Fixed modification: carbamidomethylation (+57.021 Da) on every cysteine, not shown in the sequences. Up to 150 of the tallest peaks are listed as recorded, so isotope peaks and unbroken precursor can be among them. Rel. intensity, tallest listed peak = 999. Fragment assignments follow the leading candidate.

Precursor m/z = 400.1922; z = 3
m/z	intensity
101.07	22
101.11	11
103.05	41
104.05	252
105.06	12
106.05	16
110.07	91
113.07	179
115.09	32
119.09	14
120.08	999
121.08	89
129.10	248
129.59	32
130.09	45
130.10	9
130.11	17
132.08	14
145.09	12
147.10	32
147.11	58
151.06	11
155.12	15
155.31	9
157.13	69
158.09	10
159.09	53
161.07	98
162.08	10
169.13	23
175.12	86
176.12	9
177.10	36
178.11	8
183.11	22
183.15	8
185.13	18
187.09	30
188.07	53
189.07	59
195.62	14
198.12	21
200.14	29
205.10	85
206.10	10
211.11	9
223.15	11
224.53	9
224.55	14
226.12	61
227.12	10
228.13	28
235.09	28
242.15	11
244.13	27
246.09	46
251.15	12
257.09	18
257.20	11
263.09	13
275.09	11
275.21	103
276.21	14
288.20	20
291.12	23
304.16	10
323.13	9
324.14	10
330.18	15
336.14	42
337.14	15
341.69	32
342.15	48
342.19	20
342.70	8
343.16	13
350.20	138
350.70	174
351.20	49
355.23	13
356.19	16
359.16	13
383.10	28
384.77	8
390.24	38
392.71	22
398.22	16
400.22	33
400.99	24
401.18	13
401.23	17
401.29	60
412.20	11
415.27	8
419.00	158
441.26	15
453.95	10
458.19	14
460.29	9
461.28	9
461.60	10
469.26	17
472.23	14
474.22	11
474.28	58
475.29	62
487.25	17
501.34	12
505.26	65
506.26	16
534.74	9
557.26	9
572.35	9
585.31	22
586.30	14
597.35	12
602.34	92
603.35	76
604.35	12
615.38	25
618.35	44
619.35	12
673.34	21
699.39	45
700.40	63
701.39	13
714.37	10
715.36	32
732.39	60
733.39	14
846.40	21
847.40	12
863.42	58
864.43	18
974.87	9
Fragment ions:
101.11 Imm-K
104.05 Imm-M
105.06 Imm-M isotope
120.08 Imm-F
121.08 Imm-F isotope
129.10 y_1-H2O
129.59 y_2-NH3 2+
130.09 y_1-NH3
130.10 y_2-NH3 2+ isotope
147.11 y_1
161.07 int. GM-CO
162.08 int. GM-CO isotope
177.10 a_2
178.11 a_2 isotope
187.09 b_2-H2O
189.07 int. GM
195.62 y_3 2+
200.14 int. NL-CO
205.10 b_2
206.10 b_2 isotope
228.13 int. NL
235.09 int. MM-CO
244.13 y_4-H2O 2+
246.09 int. MN
257.20 y_2-H2O
263.09 int. MM
275.21 y_2
276.21 y_2 isotope
336.14 b_3
337.14 b_3 isotope
343.16 int. NLD
359.16 int. DDK
390.24 y_3
458.19 int. NLDD
487.25 y_4-H2O
505.26 y_4
506.26 y_4 isotope
618.35 y_5
619.35 y_5 isotope
714.37 y_6-H2O
715.36 y_6-NH3
732.39 y_6
733.39 y_6 isotope
846.40 y_7-NH3
847.40 y_7-NH3 isotope
863.42 y_7
864.43 y_7 isotope
Top candidate: FGMMNLDDKK
Confidence: confident, 99%
Elemental formula: C51H83N13O16S2; Precursor mass error: +2.1 ppm; Matched intensity: 52%; Cleavages seen: 8 of 9; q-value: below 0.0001; Organism: Chlamydomonas reinhardtii; Precursor neutral mass: 1197.555 Da

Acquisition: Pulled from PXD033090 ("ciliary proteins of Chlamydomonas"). Source organism: Chlamydomonas reinhardtii. Sample conditions: strain: 21gr (CC-1690, mt+); genotype: wild type; material: cilia. enzyme=trypsin. Tandem mass spectra were obtained on Q Exactive HF by means of HCD fragmentation.